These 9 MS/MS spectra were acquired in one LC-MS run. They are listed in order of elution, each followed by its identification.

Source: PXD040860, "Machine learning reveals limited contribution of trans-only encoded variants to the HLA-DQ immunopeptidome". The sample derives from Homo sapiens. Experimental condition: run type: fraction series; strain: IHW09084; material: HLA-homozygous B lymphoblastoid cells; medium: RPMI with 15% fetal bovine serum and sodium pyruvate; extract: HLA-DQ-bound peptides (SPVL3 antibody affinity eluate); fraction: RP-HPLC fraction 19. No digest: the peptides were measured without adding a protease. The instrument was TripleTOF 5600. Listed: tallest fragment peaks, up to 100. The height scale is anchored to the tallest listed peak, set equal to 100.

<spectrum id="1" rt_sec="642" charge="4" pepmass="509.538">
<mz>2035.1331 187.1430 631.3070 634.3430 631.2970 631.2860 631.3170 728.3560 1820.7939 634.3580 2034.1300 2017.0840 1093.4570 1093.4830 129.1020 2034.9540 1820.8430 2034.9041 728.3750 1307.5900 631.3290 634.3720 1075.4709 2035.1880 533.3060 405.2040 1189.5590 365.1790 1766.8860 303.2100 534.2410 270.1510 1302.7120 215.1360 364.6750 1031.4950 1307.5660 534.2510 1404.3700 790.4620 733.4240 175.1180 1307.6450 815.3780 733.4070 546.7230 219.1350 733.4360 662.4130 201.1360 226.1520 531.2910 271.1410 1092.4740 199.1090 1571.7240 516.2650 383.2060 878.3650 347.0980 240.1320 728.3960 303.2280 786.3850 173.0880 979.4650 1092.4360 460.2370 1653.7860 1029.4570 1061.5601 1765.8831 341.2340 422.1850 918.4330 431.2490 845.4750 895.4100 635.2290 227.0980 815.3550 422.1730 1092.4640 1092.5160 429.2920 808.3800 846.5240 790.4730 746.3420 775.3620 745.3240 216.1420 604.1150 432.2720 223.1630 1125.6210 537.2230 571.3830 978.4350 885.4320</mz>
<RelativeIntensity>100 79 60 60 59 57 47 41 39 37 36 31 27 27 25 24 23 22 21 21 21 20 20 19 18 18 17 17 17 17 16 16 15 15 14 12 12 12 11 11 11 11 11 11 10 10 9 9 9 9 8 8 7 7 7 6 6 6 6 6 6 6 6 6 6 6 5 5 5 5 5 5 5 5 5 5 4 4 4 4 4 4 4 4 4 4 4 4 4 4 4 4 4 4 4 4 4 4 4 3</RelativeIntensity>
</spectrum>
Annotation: 175.1180 -> y(1) +R, 303.2100 -> y(2) +K, 533.3060 -> y(4) +TE, 634.3580 -> y(5) +T, 733.4240 -> y(6) +V, 1061.5601 -> b(9), 531.2910 -> b(9)(2+), 1302.7120 -> b(11) +QL, 2035.1331 -> prec
Top candidate: KTTIRLM(+15.99)NSQLVTTEKR (highly likely, 90%)
Modified residues: oxidation on M7

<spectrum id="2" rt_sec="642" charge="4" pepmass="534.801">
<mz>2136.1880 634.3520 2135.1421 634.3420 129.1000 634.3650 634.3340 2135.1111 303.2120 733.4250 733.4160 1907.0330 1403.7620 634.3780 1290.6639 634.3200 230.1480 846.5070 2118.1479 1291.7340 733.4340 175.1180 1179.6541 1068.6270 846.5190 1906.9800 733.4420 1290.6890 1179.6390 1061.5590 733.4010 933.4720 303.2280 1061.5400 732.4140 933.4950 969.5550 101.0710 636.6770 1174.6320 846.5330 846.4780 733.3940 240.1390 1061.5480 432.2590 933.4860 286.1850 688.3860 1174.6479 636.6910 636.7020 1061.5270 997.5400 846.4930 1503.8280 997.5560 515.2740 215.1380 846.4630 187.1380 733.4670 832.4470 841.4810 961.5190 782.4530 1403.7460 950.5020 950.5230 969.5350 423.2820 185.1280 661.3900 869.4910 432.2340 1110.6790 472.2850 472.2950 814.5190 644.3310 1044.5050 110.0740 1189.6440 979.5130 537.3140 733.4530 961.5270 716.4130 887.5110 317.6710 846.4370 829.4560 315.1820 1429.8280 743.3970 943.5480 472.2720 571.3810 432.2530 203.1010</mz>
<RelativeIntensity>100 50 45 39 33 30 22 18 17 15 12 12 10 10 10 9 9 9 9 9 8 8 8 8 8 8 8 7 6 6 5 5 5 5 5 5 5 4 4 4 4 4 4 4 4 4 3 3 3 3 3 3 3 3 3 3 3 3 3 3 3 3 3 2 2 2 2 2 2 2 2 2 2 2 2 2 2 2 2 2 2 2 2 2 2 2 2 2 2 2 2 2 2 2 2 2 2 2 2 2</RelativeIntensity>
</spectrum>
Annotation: 175.1180 -> y(1) +R, 303.2120 -> y(2) +K, 432.2590 -> y(3) +E, 634.3520 -> y(5) +TT, 733.4160 -> y(6) +V, 846.5070 -> y(7) +L, 1907.0330 -> y(16), 230.1480 -> b(2) +TK, 432.2530 -> b(4) +TT, 814.5190 -> b(7) +IRL, 1290.6890 -> b(11), 1403.7620 -> b(12) +L, 286.1850 -> y(2)-17, 943.5480 -> b(8)-18, 472.2720 -> b(8)-18(2+), 743.3970 -> b(13)-17(2+), 2136.1880 -> prec, 472.2850 -> int TTIR, 101.0710 -> imm(Q)
Top candidate: TKTTIRLM(+15.99)NSQLVTTEKR (almost certain, 99%)
Modified residues: oxidation on M8

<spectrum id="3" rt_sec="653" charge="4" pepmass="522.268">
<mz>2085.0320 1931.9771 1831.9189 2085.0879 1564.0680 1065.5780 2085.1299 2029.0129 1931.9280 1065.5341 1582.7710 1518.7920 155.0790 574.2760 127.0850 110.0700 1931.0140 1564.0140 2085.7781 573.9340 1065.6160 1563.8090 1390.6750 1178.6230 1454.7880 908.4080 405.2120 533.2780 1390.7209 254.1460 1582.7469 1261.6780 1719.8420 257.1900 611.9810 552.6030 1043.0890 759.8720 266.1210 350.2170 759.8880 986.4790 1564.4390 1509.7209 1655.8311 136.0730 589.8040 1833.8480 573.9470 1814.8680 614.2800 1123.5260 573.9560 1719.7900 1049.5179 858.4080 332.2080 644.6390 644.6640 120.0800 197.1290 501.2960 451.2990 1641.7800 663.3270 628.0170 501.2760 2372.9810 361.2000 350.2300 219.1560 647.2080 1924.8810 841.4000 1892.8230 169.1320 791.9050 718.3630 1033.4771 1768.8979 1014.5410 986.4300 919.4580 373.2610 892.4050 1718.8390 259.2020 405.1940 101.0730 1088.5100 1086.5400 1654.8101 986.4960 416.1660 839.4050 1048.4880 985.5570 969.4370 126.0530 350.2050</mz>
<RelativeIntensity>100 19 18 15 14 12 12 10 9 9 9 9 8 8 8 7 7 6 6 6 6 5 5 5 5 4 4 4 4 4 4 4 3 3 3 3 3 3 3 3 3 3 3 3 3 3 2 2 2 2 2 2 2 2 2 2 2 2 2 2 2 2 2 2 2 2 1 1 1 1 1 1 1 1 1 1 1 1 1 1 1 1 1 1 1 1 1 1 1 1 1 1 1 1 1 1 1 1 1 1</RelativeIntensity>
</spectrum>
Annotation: 1065.5341 -> y(9), 533.2780 -> y(9)(2+), 1178.6230 -> y(10) +I, 663.3270 -> y(11)(2+) +M(+15.99), 1582.7710 -> y(13) +QE, 1719.8420 -> y(14) +H, 573.9470 -> y(14)(3+), 1931.9771 -> y(16) +VI, 644.6640 -> y(16)(3+), 2029.0129 -> y(17) +P, 155.0790 -> b(2) +GP, 254.1460 -> b(3) +V, 1654.8101 -> b(15), 1655.8311 -> y(14)-64, 1814.8680 -> y(15)-18, 1014.5410 -> b(10)-64, 127.0850 -> a(2), 350.2170 -> int VIH, 361.2000 -> int GFR, 110.0700 -> imm(H), 120.0800 -> imm(F)
Top candidate: GPVIHQEM(+15.99)IGGFRDTREK (almost certain, 99%)
Modified residues: oxidation on M8

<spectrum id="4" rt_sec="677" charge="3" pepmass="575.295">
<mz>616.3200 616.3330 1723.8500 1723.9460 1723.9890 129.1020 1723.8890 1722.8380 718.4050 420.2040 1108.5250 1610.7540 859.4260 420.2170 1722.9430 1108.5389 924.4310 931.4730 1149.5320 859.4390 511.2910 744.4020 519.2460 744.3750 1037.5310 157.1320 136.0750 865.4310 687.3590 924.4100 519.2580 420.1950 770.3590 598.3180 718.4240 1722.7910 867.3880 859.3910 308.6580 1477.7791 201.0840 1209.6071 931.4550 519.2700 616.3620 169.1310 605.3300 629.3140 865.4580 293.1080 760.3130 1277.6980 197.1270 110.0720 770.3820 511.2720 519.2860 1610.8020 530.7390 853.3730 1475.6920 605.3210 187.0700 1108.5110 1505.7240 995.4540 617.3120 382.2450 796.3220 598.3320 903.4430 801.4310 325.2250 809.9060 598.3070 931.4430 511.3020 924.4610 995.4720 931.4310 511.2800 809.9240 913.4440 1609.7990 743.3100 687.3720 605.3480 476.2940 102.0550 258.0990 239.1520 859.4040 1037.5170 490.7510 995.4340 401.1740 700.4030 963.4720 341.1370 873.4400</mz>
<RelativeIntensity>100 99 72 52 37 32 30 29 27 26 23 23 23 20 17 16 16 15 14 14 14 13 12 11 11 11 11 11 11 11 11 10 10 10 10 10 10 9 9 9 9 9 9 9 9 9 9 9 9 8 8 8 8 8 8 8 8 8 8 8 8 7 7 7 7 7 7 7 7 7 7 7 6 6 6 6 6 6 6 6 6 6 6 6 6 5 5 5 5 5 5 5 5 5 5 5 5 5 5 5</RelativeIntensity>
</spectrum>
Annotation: 420.2040 -> y(4), 519.2700 -> y(5) +V, 616.3330 -> y(6) +P, 687.3720 -> y(7) +A, 744.4020 -> y(8) +G, 859.4260 -> y(9) +D, 770.3820 -> y(14)(2+), 1610.7540 -> y(15) +A, 476.2940 -> b(4), 605.3300 -> b(5) +E, 718.4050 -> b(6) +I, 865.4580 -> b(7) +M(+15.99), 490.7510 -> b(8)(2+) +D, 1037.5170 -> b(9) +G, 519.2580 -> b(9)(2+), 1108.5389 -> b(10) +A, 809.9060 -> b(15)(2+), 598.3180 -> y(6)-18, 700.4030 -> b(6)-18, 963.4720 -> b(8)-17, 157.1320 -> a(2), 325.2250 -> int PVK, 382.2450 -> int PVKG, 511.2910 -> int PVKGE, 102.0550 -> imm(E), 136.0750 -> imm(Y)
Top candidate: IAKYEIM(+15.99)DGAPVKGES (almost certain, 99%)
Modified residues: oxidation on M7

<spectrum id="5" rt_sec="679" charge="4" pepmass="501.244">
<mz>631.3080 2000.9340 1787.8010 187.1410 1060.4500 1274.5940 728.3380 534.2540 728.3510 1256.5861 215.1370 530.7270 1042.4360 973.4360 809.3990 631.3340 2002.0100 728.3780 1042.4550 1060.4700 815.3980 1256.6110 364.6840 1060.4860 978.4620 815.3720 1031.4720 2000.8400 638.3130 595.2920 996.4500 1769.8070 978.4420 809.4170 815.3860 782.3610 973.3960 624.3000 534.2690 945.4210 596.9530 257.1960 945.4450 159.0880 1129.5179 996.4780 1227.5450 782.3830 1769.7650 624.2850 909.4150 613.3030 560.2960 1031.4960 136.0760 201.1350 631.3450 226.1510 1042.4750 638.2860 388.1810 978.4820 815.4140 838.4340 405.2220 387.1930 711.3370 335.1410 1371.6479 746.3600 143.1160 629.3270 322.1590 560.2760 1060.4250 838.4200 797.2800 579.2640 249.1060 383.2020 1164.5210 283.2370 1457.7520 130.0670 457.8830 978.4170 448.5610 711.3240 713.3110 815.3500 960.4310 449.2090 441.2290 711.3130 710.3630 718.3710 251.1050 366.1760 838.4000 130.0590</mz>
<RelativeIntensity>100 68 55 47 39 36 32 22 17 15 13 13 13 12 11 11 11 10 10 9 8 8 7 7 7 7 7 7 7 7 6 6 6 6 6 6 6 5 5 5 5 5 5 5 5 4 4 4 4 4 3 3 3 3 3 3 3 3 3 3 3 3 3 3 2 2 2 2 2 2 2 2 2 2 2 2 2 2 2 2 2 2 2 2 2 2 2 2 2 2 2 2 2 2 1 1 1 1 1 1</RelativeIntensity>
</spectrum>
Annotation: 249.1060 -> y(2) +TE, 534.2540 -> y(4) +ER, 631.3080 -> y(5) +P, 728.3510 -> y(6) +P, 364.6840 -> y(6)(2+), 815.3860 -> y(7) +S, 978.4620 -> y(8) +Y, 1164.5210 -> y(9) +W, 1787.8010 -> y(14), 215.1370 -> b(2) +TI, 838.4200 -> b(7), 1274.5940 -> b(10) +WYS, 1371.6479 -> b(11) +P, 457.8830 -> b(11)(3+), 387.1930 -> y(3)-18, 388.1810 -> y(3)-17, 613.3030 -> y(5)-18, 711.3370 -> y(6)-17, 960.4310 -> y(8)-18, 1769.8070 -> y(14)-18, 1256.5861 -> b(10)-18, 187.1410 -> a(2), 383.2020 -> int PER, 624.2850 -> int PKNM(+15.99)H, 136.0760 -> imm(Y)
Top candidate: TIPKNM(+15.99)HWYSPPERTE (almost certain, 99%)
Modified residues: oxidation on M6

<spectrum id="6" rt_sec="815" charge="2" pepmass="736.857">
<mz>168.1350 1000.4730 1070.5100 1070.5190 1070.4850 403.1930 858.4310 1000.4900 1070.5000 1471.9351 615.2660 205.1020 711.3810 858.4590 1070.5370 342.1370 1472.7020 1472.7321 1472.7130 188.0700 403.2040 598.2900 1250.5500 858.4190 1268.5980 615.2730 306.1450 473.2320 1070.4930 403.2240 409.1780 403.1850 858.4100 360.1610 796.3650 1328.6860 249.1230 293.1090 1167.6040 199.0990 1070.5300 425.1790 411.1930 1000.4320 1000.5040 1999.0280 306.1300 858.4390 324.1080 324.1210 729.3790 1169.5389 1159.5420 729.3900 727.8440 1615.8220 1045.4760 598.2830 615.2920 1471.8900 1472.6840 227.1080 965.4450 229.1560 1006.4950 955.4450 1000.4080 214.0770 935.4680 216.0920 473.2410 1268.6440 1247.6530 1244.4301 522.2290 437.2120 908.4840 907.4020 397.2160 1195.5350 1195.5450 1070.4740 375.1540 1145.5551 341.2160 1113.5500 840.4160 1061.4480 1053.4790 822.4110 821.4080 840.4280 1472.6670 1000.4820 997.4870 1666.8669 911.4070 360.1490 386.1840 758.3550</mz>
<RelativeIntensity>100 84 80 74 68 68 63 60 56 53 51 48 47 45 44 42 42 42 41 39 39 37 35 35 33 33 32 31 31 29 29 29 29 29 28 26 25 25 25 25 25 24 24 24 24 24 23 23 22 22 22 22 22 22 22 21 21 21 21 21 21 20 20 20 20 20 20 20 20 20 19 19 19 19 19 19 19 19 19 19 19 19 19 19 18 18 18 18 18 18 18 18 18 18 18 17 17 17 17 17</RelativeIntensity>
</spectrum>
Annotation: 306.1450 -> y(2) +TW, 403.1930 -> y(3) +P, 615.2730 -> y(5) +PD, 1000.4730 -> y(8) +KQE, 1113.5500 -> y(9) +I, 360.1490 -> b(4), 473.2320 -> b(5) +I, 729.3900 -> b(7) +KQ, 858.4310 -> b(8) +E, 1070.5100 -> b(10) +PD, 1268.5980 -> b(12) +PT, 214.0770 -> b(3)-18, 342.1370 -> b(4)-18, 711.3810 -> b(7)-18, 840.4160 -> b(8)-18, 1053.4790 -> b(10)-17, 727.8440 -> prec-18(2+), 1472.6840 -> prec
Top candidate: GSSQIKQEPDPTW (almost certain, 99%)
Modified residues: none

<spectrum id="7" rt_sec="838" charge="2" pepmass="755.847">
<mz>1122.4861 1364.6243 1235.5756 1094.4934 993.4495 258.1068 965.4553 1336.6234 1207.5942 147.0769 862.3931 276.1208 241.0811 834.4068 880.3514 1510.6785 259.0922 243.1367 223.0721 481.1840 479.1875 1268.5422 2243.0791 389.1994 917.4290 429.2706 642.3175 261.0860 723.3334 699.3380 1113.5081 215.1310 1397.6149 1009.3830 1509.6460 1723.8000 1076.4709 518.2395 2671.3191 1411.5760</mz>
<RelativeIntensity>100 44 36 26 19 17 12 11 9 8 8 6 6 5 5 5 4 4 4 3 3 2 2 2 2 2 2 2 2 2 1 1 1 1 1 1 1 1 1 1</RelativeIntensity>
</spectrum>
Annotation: 147.0769 -> y(1) +Q, 276.1208 -> y(2) +E, 389.1994 -> y(3) +I, 518.2395 -> y(4) +E, 1268.5422 -> y(10), 1397.6149 -> y(11) +E, 243.1367 -> b(2) +LE, 642.3175 -> b(5) +ENR, 699.3380 -> b(6) +G, 862.3931 -> b(7) +Y, 993.4495 -> b(8) +M, 1122.4861 -> b(9) +E, 1235.5756 -> b(10) +I, 1364.6243 -> b(11) +E, 258.1068 -> y(2)-18, 259.0922 -> y(2)-17, 834.4068 -> a(7), 965.4553 -> a(8), 1094.4934 -> a(9), 1336.6234 -> a(11), 1510.6785 -> prec
Top candidate: LEENRGYMEIEQ (almost certain, 99%)
Modified residues: none

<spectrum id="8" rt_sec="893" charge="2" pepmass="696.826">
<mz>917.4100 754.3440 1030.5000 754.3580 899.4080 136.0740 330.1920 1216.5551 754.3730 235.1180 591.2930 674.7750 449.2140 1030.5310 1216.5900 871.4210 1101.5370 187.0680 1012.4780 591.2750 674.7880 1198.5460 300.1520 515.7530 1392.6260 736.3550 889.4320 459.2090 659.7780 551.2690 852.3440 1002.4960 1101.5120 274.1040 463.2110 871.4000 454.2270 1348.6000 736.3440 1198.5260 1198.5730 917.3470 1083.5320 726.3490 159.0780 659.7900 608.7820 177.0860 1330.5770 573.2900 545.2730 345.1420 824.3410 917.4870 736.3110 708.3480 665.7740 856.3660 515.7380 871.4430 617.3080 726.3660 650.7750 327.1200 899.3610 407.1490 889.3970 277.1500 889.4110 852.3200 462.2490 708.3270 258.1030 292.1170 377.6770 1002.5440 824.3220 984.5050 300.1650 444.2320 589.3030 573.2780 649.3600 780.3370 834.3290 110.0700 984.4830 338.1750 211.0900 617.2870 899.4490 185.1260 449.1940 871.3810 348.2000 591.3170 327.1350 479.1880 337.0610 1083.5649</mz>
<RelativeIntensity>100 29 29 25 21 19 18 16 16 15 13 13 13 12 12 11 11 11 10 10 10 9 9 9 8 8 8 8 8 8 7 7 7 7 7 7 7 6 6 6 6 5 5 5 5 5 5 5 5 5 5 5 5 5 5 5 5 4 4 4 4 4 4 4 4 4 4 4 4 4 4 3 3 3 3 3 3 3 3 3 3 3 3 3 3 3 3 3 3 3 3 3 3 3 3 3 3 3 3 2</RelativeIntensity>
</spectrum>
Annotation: 177.0860 -> y(2) +AS, 292.1170 -> y(3) +D, 235.1180 -> b(2) +HP, 348.2000 -> b(3) +I, 462.2490 -> b(4) +N, 591.2930 -> b(5) +E, 754.3580 -> b(6) +Y, 377.6770 -> b(6)(2+), 917.4100 -> b(7) +Y, 459.2090 -> b(7)(2+), 1030.5000 -> b(8) +I, 515.7530 -> b(8)(2+), 1101.5370 -> b(9) +A, 551.2690 -> b(9)(2+), 1216.5551 -> b(10) +D, 608.7820 -> b(10)(2+), 159.0780 -> y(2)-18, 274.1040 -> y(3)-18, 345.1420 -> y(4)-18, 330.1920 -> b(3)-18, 444.2320 -> b(4)-18, 573.2780 -> b(5)-18, 736.3440 -> b(6)-18, 899.4080 -> b(7)-18, 1012.4780 -> b(8)-18, 1083.5320 -> b(9)-18, 1198.5460 -> b(10)-18, 726.3490 -> a(6), 889.4110 -> a(7), 1002.4960 -> a(8), 185.1260 -> int IA, 300.1520 -> int IAD, 327.1350 -> int YY, 454.2270 -> int PINE, 617.2870 -> int PINEY, 110.0700 -> imm(H), 136.0740 -> imm(Y)
Top candidate: HPINEYYIADAS (almost certain, 99%)
Modified residues: none

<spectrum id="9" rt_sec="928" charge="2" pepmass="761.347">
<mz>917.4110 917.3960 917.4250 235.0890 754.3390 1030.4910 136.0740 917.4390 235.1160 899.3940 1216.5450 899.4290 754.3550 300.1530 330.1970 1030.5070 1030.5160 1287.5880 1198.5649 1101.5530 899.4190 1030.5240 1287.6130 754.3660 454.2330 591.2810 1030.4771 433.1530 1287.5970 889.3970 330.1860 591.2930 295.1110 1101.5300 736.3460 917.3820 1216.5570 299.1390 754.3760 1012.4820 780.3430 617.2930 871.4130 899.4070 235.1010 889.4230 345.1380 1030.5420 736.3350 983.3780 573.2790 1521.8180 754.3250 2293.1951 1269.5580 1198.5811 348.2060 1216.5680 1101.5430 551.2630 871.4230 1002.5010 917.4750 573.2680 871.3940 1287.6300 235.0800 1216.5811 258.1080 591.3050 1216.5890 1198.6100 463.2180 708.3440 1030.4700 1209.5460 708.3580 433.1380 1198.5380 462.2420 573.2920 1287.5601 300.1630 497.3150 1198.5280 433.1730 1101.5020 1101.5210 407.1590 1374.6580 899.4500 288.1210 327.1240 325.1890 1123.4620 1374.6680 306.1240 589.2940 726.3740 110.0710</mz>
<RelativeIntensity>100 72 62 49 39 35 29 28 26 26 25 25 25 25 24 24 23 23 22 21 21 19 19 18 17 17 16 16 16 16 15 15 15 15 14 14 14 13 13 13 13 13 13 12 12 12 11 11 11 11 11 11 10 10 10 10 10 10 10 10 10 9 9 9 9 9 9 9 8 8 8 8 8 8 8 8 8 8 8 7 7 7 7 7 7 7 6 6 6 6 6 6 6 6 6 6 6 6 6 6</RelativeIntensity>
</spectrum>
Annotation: 235.0890 -> y(2) +SE, 306.1240 -> y(3) +A, 1287.5601 -> y(11), 235.1160 -> b(2) +HP, 348.2060 -> b(3) +I, 462.2420 -> b(4) +N, 591.2930 -> b(5) +E, 754.3550 -> b(6) +Y, 917.4110 -> b(7) +Y, 1030.5070 -> b(8) +I, 1101.5300 -> b(9) +A, 551.2630 -> b(9)(2+), 1216.5680 -> b(10) +D, 1287.5970 -> b(11) +A, 1374.6580 -> b(12) +S, 288.1210 -> y(3)-18, 1269.5580 -> y(11)-18, 330.1970 -> b(3)-18, 573.2790 -> b(5)-18, 736.3460 -> b(6)-18, 899.4070 -> b(7)-18, 1012.4820 -> b(8)-18, 1198.5649 -> b(10)-18, 1002.5010 -> a(8), 258.1080 -> int ADA, 300.1530 -> int IAD, 345.1380 -> int ADAS, 463.2180 -> int YIAD, 617.2930 -> int PINEY, 110.0710 -> imm(H), 136.0740 -> imm(Y)
Top candidate: HPINEYYIADASE (almost certain, 99%)
Modified residues: none